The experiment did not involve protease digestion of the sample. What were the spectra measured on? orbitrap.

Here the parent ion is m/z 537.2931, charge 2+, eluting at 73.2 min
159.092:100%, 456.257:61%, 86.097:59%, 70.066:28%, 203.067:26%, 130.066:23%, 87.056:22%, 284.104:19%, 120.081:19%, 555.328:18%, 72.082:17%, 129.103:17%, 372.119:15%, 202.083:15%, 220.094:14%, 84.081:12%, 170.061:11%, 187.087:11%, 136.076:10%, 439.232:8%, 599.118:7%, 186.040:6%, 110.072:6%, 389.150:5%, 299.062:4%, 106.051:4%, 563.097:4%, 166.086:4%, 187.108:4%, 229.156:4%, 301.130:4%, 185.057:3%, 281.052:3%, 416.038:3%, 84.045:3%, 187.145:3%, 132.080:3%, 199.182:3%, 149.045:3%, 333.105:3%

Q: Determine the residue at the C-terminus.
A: The residue is serine (S).

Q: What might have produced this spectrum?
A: {"RLADVLWNS": 0.95}

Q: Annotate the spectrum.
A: 72.082 is imm(V) | 86.097 is imm(L/I) | 87.056 is imm(N) | 106.051 is y1 | 159.092 is imm(W) | 202.083 is y2-18 | 203.067 is y2-17 | 220.094 is y2 | 301.130 is int(WN) | 389.150 is y3-17 | 439.232 is b4-17 | 456.257 is b4 | 555.328 is b5

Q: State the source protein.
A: NEDD8-activating enzyme E1 regulatory subunit (NAE1, Q13564), residues 138 to 146.

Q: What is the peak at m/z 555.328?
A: m/z 555.328 represents b5, namely the first 5 residues (RLADV), charge 1+.

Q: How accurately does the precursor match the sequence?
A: m/z (calc) = 537.2905; error = +4.7 ppm.